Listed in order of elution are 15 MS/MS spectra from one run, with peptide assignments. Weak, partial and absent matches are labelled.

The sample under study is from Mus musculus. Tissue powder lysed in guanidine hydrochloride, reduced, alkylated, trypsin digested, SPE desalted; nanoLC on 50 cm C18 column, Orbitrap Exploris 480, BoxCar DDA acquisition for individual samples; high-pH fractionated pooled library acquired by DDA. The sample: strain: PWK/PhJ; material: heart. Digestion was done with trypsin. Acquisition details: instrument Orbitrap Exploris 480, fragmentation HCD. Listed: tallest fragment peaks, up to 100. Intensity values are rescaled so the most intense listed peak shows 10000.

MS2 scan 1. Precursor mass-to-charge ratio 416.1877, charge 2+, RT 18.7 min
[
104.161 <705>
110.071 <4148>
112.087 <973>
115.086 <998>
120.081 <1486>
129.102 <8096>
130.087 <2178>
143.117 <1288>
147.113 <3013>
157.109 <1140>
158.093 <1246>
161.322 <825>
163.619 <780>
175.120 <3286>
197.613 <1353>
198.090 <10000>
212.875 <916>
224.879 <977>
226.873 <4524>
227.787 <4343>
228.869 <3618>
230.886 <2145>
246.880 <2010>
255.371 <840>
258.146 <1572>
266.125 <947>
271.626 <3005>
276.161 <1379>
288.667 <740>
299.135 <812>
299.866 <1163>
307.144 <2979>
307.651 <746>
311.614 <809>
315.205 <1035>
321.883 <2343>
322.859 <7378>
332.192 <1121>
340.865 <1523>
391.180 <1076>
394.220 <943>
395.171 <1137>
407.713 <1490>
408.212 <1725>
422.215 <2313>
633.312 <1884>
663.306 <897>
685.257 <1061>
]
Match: no peptide assigned

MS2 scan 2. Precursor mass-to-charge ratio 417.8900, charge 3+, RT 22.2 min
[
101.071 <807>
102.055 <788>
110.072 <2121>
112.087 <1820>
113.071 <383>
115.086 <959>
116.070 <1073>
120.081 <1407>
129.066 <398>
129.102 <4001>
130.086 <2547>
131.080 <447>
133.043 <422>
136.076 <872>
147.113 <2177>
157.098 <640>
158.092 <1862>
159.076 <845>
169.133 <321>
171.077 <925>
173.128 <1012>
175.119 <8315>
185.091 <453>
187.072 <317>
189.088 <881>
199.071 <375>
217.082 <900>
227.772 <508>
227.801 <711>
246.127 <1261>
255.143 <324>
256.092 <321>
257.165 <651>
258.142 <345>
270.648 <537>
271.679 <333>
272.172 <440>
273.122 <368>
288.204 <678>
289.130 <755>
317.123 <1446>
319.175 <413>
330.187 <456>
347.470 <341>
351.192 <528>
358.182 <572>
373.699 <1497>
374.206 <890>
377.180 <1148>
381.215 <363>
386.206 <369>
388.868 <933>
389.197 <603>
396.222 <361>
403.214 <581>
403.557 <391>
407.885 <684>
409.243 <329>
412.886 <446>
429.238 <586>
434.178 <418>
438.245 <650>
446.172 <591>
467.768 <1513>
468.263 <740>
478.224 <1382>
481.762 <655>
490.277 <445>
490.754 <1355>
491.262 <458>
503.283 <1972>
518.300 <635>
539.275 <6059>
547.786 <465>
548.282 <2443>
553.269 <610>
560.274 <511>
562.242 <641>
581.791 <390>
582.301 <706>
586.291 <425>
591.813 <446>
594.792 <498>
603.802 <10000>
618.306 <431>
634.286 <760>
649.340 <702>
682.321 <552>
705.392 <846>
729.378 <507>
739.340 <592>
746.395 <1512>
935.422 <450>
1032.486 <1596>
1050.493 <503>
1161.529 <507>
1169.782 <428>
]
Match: no reliable match

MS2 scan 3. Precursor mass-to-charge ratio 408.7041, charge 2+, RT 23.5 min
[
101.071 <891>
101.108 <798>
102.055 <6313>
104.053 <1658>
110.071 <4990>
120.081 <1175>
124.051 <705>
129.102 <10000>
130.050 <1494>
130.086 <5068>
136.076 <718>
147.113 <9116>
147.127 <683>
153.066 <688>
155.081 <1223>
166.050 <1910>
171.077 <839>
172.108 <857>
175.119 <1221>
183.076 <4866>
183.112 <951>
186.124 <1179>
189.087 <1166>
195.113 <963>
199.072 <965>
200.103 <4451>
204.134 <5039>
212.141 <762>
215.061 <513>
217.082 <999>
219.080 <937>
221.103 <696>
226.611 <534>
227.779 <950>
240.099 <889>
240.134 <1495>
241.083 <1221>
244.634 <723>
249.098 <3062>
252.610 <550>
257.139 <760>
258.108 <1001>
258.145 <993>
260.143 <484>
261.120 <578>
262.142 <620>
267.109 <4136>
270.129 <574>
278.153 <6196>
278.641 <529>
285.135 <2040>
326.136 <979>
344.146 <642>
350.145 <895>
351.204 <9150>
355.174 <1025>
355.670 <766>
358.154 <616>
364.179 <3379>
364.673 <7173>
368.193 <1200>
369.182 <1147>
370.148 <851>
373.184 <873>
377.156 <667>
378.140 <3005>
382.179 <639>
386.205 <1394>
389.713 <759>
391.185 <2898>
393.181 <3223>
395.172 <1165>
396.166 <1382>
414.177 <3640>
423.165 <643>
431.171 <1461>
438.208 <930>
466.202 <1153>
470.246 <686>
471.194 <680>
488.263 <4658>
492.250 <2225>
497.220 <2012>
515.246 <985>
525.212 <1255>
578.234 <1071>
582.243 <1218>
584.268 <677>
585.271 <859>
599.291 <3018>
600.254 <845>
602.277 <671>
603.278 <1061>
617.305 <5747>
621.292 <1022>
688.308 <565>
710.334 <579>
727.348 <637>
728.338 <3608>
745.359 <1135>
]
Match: none found
Some peaks fit a peptide that may have been co-isolated: KEQESEVDMK/3 at m/z 408.19, with 147.113 [y1], 258.145 [b2], 278.153 [y2], 386.205 [b3], 393.181 [y3], 492.250 [y4], 515.246 [b4], 602.277 [b5], 621.292 [y5]

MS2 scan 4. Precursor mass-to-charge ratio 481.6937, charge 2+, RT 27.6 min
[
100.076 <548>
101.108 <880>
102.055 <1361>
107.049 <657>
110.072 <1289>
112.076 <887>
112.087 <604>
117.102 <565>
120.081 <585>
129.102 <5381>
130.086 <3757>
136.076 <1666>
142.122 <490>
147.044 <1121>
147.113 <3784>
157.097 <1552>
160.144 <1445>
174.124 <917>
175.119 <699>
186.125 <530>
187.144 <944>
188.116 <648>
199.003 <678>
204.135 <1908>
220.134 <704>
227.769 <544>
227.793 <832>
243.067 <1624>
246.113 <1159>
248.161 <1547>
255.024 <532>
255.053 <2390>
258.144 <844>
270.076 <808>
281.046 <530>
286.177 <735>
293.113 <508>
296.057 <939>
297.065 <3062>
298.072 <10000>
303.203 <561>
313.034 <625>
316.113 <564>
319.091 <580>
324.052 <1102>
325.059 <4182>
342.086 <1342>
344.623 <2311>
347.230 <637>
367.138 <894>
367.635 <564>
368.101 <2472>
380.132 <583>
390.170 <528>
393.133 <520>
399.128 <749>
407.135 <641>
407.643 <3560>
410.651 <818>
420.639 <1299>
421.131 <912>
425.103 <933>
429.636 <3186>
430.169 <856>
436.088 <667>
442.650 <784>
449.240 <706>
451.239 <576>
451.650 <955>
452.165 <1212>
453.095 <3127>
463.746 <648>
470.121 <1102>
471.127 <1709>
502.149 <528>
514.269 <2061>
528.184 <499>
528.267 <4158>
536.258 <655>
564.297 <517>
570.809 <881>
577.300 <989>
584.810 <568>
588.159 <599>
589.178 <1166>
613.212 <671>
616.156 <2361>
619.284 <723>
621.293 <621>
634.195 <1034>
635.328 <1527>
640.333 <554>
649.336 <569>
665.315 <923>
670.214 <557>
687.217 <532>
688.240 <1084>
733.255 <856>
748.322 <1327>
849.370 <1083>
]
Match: no peptide assigned

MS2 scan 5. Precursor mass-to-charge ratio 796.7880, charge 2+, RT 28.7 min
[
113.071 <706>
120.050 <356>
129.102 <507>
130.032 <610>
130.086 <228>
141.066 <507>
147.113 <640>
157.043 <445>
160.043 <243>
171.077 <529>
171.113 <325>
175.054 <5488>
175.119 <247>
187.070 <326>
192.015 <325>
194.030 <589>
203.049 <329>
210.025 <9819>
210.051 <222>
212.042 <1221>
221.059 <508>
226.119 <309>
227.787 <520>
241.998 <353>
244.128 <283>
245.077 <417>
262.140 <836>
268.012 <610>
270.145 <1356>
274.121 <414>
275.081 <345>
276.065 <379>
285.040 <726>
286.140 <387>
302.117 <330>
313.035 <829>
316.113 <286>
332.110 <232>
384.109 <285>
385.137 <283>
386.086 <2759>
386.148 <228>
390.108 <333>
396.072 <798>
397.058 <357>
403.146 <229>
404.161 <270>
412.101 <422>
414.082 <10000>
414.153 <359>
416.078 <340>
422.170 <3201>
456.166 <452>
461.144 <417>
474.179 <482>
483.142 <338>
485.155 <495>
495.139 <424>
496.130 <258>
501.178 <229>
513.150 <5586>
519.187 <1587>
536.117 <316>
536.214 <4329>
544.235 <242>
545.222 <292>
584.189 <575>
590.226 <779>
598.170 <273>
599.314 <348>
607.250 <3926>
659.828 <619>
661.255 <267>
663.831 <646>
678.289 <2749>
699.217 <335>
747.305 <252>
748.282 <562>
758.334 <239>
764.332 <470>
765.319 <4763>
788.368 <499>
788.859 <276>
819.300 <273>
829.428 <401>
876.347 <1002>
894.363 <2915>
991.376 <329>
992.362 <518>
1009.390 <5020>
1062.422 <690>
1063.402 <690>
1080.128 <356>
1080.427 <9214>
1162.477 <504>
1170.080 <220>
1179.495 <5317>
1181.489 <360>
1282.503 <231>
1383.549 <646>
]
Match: none found

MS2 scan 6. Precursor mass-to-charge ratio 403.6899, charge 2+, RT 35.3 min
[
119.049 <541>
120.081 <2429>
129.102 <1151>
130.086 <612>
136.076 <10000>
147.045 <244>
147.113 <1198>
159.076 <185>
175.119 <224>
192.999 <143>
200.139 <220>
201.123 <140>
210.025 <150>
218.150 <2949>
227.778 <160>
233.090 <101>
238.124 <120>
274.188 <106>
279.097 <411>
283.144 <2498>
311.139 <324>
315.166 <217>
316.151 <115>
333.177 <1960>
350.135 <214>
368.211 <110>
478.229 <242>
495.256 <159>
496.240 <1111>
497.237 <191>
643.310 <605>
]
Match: unidentified

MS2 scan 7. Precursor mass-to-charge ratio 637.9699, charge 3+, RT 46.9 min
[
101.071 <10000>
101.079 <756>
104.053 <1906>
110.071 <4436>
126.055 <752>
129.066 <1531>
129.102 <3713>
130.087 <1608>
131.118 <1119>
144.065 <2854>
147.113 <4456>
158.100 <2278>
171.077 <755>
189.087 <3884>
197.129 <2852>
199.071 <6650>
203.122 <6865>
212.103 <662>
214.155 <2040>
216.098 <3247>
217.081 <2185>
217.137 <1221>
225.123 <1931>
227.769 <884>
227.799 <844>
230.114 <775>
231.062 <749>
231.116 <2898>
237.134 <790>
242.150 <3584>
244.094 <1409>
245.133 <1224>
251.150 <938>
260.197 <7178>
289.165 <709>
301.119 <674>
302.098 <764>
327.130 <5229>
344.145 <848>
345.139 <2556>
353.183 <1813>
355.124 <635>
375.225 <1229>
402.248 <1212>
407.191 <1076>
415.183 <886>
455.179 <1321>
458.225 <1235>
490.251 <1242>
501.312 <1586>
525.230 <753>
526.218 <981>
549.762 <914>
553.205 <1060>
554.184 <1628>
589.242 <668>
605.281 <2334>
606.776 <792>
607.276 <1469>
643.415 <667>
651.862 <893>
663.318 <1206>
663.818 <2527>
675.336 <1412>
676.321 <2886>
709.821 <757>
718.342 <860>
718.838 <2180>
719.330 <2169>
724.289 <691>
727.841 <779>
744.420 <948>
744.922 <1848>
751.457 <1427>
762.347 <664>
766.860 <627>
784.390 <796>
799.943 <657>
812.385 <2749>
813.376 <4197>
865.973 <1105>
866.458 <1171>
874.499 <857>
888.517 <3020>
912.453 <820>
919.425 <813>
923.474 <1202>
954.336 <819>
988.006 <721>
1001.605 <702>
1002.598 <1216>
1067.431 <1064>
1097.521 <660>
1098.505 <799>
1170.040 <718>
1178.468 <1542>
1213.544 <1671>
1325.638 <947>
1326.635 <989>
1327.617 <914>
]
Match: no reliable match
Some peaks fit a peptide that may have been co-isolated: MVVNEGADGGQSVYHIHLHVLGGR/4 at m/z 637.07, with 231.116 [b2], 402.248 [y4], 501.312 [y5], 751.457 [y7], 888.517 [y8], 1001.605 [y9]

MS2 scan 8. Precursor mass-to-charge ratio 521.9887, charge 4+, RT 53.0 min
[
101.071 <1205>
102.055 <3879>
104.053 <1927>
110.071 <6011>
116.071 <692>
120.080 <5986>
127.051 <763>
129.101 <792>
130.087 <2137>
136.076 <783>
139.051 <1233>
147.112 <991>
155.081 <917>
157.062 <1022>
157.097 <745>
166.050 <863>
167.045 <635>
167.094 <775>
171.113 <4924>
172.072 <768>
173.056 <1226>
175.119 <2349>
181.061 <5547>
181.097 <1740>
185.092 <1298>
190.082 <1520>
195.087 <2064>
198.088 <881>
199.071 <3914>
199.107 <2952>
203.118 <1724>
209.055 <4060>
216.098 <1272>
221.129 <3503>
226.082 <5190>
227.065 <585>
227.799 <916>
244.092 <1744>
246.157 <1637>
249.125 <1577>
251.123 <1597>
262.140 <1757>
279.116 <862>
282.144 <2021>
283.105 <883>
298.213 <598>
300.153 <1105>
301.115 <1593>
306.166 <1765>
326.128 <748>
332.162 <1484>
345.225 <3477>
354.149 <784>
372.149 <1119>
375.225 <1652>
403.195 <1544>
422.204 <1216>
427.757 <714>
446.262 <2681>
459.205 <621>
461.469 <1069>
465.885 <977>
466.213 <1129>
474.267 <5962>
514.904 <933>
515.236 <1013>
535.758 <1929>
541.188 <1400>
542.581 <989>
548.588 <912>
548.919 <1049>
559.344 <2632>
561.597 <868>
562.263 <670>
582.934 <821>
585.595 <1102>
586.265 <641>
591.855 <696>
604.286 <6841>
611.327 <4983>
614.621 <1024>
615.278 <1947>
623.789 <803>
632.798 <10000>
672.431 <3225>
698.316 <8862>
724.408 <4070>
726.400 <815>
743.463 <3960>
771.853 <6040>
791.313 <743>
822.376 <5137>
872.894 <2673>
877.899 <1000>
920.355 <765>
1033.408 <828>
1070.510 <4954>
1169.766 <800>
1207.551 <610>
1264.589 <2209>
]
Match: unknown

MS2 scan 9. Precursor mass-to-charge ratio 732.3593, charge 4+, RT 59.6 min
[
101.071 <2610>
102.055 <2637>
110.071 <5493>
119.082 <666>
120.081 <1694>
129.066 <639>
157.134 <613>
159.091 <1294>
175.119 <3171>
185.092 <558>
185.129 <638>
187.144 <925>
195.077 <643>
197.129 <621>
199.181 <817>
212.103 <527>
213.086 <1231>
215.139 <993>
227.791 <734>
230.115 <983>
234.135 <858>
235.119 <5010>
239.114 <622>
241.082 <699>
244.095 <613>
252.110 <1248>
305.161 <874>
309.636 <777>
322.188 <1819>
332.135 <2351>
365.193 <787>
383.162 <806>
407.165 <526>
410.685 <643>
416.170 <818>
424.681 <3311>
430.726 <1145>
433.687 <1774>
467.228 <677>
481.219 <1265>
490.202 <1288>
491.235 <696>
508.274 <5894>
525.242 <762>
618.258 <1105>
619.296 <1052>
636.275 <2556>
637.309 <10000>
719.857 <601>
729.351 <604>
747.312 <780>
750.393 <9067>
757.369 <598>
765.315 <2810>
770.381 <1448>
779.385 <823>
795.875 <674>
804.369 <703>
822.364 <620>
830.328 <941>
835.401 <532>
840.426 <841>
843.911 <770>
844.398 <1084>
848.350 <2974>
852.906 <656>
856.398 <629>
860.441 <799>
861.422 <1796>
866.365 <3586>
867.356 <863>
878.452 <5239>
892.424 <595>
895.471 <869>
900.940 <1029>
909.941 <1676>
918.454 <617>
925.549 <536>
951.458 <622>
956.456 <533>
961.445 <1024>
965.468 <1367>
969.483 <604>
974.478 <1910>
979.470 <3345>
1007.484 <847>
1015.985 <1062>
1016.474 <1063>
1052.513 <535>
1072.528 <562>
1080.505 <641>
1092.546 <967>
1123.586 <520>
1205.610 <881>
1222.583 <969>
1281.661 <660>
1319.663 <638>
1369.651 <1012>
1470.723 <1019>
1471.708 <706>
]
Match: no confident match

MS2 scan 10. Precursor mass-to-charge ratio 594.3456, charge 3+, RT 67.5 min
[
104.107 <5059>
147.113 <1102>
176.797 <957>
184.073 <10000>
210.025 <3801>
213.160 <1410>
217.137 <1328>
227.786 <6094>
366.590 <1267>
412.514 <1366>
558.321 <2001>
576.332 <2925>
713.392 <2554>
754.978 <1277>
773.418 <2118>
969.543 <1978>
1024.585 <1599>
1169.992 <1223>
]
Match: not identified

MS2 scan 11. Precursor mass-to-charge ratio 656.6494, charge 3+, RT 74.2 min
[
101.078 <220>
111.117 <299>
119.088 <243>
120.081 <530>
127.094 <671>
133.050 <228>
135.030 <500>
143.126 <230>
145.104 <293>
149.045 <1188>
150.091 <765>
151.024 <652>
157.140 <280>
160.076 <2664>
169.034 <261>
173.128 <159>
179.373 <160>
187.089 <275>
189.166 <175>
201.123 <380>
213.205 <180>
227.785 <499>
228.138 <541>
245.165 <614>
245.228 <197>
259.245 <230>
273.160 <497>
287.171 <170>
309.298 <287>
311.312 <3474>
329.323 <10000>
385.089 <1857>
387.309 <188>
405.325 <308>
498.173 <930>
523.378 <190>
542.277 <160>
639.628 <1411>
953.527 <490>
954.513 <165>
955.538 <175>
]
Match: unassigned

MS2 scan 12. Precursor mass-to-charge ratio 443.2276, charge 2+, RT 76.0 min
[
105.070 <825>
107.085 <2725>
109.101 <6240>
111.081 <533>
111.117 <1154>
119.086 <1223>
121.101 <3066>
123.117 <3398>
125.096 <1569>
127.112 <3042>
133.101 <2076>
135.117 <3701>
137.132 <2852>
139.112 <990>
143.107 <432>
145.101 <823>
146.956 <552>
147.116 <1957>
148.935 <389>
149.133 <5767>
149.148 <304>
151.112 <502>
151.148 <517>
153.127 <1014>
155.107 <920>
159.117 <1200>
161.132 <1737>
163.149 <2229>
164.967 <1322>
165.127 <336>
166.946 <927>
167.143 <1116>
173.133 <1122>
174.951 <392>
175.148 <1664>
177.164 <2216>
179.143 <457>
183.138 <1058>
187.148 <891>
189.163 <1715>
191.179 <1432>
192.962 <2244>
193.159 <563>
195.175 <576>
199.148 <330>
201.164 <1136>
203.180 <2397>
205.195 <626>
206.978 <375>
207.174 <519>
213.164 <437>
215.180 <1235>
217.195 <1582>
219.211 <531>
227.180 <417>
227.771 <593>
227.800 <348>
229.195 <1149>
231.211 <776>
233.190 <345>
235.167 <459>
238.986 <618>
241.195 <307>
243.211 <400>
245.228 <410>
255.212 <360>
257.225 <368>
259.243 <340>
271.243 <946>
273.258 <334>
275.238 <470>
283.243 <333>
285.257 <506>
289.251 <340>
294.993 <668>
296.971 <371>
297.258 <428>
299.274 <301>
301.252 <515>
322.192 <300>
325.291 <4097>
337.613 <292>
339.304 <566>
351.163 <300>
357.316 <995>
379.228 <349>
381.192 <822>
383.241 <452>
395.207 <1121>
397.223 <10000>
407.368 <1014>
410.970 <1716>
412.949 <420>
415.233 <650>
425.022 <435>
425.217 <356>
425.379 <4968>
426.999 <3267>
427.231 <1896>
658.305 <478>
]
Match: no confident match

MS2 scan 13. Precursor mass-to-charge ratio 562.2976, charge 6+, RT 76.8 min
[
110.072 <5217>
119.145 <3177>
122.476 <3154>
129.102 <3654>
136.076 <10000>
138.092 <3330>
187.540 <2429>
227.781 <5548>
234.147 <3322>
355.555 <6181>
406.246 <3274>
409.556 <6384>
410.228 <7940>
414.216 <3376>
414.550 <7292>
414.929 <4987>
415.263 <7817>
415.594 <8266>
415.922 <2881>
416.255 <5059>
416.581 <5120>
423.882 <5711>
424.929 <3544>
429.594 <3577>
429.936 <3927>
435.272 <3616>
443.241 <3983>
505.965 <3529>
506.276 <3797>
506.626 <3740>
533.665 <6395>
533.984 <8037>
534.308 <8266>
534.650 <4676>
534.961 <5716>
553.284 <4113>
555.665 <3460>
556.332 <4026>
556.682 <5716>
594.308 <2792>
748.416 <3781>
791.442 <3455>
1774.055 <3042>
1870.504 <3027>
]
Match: no reliable match

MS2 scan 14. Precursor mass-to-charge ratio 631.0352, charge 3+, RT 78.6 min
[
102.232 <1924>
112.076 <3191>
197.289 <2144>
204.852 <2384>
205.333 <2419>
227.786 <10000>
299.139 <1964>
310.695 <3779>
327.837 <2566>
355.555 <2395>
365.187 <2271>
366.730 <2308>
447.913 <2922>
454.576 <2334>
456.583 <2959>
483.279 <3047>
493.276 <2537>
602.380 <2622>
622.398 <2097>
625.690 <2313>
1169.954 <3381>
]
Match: no peptide assigned

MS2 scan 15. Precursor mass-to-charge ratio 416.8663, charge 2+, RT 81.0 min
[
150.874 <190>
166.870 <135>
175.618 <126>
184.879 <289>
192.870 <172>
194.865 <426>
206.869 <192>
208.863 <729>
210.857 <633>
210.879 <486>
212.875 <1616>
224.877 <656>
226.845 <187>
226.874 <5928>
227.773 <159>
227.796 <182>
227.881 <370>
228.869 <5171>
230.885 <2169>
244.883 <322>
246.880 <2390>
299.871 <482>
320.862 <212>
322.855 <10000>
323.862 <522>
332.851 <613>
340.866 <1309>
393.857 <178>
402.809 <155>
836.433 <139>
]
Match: not identified